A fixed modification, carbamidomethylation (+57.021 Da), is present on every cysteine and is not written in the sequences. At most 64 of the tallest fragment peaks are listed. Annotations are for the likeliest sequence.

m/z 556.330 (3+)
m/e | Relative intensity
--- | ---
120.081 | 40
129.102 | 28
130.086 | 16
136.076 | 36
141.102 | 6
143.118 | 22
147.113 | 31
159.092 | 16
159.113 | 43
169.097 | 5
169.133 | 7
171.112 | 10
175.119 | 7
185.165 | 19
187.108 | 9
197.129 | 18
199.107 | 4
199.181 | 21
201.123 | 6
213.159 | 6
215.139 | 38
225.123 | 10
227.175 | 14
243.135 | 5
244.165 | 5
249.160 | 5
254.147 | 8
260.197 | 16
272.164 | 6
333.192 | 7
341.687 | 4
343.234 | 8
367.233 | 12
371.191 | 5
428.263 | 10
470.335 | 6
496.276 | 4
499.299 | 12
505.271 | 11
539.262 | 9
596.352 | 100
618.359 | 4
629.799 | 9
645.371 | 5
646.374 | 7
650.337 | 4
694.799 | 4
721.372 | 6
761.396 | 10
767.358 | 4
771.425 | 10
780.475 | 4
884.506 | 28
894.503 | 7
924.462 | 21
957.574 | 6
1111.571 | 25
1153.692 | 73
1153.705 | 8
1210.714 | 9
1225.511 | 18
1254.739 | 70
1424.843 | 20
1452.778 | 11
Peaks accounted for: y1 +K 147.113, y2 +L 260.197, y8 957.574, y10 +PV 1153.692, y11 +T 1254.739, y13 +GI 1424.843, b2 +EL 243.135, y1-H2O 129.102, y1-NH3 130.086, b2-H2O 225.123, b5-H2O 496.276, a2 215.139, a3 272.164
Call: ELGITPVIIRGEELK
Probability correct: 90%
Mods: none
Molecular formula: C75H131N19O23
Calculated mass: 1665.9665 Da
Explained intensity: 32%
Cleavages seen: 6 of 14
Protein's organism: Nematostella vectensis
Observed mass: 1665.968 Da

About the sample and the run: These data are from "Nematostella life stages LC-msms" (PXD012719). In terms of species, the sample is from Nematostella vectensis. Proteins were digested with trypsin. Analysis was carried out on Q Exactive. These are deconvoluted peaks, so an ion of higher charge, the precursor included, can appear at its 1+ m/z.